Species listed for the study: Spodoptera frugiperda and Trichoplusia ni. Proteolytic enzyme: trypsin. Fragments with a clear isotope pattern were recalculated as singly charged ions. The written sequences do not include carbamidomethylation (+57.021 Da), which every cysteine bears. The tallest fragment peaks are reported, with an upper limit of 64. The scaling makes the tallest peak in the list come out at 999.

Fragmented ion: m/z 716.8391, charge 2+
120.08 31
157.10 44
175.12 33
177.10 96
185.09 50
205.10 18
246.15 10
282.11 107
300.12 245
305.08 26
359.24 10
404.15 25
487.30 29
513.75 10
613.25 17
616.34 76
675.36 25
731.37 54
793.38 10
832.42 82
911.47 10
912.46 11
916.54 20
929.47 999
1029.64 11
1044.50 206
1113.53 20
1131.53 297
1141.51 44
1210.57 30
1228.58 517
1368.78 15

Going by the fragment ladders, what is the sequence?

Precursor m/z 716.8391 at 2+ works out to 1431.664 Da neutral mass.

y series from the C-terminal end, starting value H2O + H+ (19.018):
y1 175.12: +156.10 = R
y2 246.15: +71.03 = A
y3 359.24: +113.09 = L/I
y4 487.30: +128.06 = Q
y5 616.34: +129.04 = E
y6 731.37: +115.03 = D
y7 832.42: +101.05 = T
y8 929.47: +97.05 = P
y9 1044.50: +115.03 = D
y10 1131.53: +87.03 = S
y11 1228.58: +97.05 = P
What is left from the last y ion to MH+: 204.09 = a gap (could be F + G, in either order)

So far the sequence reads <204.09>PSDPTDEQLAR, with masses in place of the unread parts. I and L are not distinguished.

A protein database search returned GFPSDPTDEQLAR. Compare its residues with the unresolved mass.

- GF: calculated 204.090, observed 204.09
Total: 1431.663 Da calculated, 1431.664 Da from the precursor.

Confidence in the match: 99%
Ions assigned:
929.47 → y8
1228.58 → y11
1131.53 → y10
300.12 → int(PSD)
1044.50 → y9
282.11 → int(PSD-H2O)
177.10 → a2
832.42 → y7
616.34 → y5
731.37 → y6
185.09 → int(PS)
157.10 → int(PS-CO)
175.12 → y1
120.08 → Imm-F
1210.57 → y11-H2O
487.30 → y4
1113.53 → y10-H2O
205.10 → b2
613.25 → int(PSDPTD)
359.24 → y3
246.15 → y2
911.47 → y8-H2O
513.75 → y9-H2O++